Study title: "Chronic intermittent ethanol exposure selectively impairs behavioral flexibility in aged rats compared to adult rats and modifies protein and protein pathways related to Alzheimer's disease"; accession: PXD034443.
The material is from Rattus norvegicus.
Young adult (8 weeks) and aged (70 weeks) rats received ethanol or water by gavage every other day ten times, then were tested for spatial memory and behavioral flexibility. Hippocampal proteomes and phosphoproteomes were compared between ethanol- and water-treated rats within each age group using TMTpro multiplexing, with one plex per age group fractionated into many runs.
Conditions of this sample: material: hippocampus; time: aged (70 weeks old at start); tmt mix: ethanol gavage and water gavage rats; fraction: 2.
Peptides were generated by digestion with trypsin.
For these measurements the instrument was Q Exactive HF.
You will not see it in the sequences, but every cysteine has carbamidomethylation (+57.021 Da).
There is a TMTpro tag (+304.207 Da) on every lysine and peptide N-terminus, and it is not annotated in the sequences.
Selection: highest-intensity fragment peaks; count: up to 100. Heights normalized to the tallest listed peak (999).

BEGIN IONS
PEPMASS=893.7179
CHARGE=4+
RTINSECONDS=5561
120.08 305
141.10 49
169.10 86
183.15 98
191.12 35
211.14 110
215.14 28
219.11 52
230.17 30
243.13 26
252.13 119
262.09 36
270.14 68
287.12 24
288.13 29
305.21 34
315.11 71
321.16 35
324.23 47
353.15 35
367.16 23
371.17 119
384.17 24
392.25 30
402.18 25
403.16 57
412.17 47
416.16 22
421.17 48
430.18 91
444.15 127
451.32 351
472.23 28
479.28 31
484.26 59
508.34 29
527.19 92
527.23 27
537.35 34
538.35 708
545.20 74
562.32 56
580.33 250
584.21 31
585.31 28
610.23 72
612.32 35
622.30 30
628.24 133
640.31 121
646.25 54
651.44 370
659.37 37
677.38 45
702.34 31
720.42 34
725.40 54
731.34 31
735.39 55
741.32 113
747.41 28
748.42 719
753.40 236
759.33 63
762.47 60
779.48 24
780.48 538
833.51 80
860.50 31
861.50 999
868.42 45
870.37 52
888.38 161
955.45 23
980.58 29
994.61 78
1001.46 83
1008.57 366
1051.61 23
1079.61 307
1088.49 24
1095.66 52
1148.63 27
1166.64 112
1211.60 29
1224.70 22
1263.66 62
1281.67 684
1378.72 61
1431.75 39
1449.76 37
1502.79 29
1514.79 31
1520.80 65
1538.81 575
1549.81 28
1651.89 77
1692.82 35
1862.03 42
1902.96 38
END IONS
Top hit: SSTPAIFASDPATCPIIPGCETTIEISK, probability 99%
Mods: only the fixed ones | Monoisotopic mass: 3570.8447 Da | Error: -0.6 ppm | Share of listed intensity explained: 82% | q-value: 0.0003 | From protein: Multiple PDZ domain protein (Mpdz, O55164) | Neutral mass: 3570.842 Da | Residues the ladder does not order: T13-C14, P15-I16, P18-C20, T23-I24
What each peak is: b6 at 861.50, b5 at 748.42, y2 at 538.35, b10 at 1281.67, y11 at 1538.81, y4 at 780.48, y3 at 651.44, b7 at 1008.57, y1 at 451.32, b8 at 1079.61, F immonium at 120.08, b3 at 580.33, internal-PGCE at 444.15, internal-PATCPI at 640.31, internal-TPA-H2O at 252.13, internal-CPI at 371.17, b9 at 1166.64, internal-PI at 211.14, internal-PI-CO at 183.15, internal-PATC at 430.18, internal-PA at 169.10, a6 at 833.51, y6 at 994.61, y12 at 1651.89, internal-PGCET at 545.20, internal-PGC at 315.11, internal-TPA at 270.14, y11-H2O at 1520.80, b10-H2O at 1263.66, b11 at 1378.72, y4-H2O at 762.47, internal-CPII at 484.26, b3-H2O at 562.32, internal-PGCETT at 646.25, y7 at 1095.66, internal-FA at 219.11, internal-PA-CO at 141.10, internal-FASD at 421.17, internal-PII at 324.23, b4 at 677.38, y14 at 1862.03, b12-H2O at 1431.75, b16-H2O at 1902.96, b4-H2O at 659.37, b12 at 1449.76, internal-TC at 262.09, b14-H2O at 1692.82, internal-FA-CO at 191.12, whole tag at 305.21, a5 at 720.42, b2 at 479.28, b1 at 392.25, a7 at 980.58, internal-TI at 215.14, internal-TCPI at 472.23, b9-H2O at 1148.63, internal-PATCP at 527.23, internal-IE at 243.13, a8 at 1051.61, y8 at 1224.70